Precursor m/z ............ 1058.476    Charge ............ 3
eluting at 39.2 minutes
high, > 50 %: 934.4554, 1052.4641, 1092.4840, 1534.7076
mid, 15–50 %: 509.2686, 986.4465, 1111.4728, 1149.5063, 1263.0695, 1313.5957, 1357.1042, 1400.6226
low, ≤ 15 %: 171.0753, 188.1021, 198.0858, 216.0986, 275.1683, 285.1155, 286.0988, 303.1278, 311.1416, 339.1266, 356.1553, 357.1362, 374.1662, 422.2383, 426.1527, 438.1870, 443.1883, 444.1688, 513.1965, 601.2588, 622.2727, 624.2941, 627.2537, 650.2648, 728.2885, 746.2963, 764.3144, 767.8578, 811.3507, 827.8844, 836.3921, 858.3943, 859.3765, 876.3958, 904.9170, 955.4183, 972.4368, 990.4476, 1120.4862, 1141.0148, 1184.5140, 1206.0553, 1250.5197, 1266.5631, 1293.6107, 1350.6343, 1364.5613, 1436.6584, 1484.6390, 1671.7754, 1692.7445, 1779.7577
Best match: QSSASSTNINPDYHHPSGPFDPNVDSFGAK 99%
Chemical formula: C137H197N39O49
Neutral mass: 3172.406 Da
Fragment assignments:
ion	m/z
a2	188.1021
b2-H2O	198.0858
b2	216.0986
y3	275.1683
b3-H2O	285.1155
b3-NH3	286.0988
b3	303.1278
b4-H2O	356.1553
b4-NH3	357.1362
b4	374.1662
y4	422.2383
internal YHH	438.1870
b5-H2O	443.1883
b5-NH3	444.1688
y5	509.2686
internal PSGPFD	601.2588
y6	624.2941
internal PDYHH	650.2648
b8-NH3	746.2963
y15^2	767.8578
b15-H2O^2	811.3507
y16-NH3^2	827.8844
y16^2	836.3921
b9-H2O	858.3943
b9-NH3	859.3765
b9	876.3958
y17^2	904.9170
y9	934.4554
b10-H2O	972.4368
y18^2	986.4465
b10	990.4476
precursor-H2O^3	1052.4641
y20^2	1092.4840
b21-H2O^2	1111.4728
b21^2	1120.4862
y21^2	1149.5063
b12-H2O	1184.5140
y22^2	1206.0553
y23^2	1263.0695
b24-H2O^2	1266.5631
y12	1293.6107
y24^2	1313.5957
y13	1350.6343
y25^2	1357.1042
y26^2	1400.6226
b14-H2O	1484.6390
y15	1534.7076
y16	1671.7754

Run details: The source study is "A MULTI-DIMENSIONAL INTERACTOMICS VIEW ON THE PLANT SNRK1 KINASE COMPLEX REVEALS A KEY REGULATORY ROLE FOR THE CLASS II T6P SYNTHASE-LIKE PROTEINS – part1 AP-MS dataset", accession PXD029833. Source organism: Arabidopsis thaliana. The study maps the protein interaction landscape of the plant SnRK1 kinase complex in Arabidopsis. This part holds affinity purification–mass spectrometry runs of GSrhino-tagged SnRK1 subunits and interactors, expressed in cell cultures or seedlings, with some experiments using DSP cross-linking or digitonin. Peptides were produced with trypsin as the protease.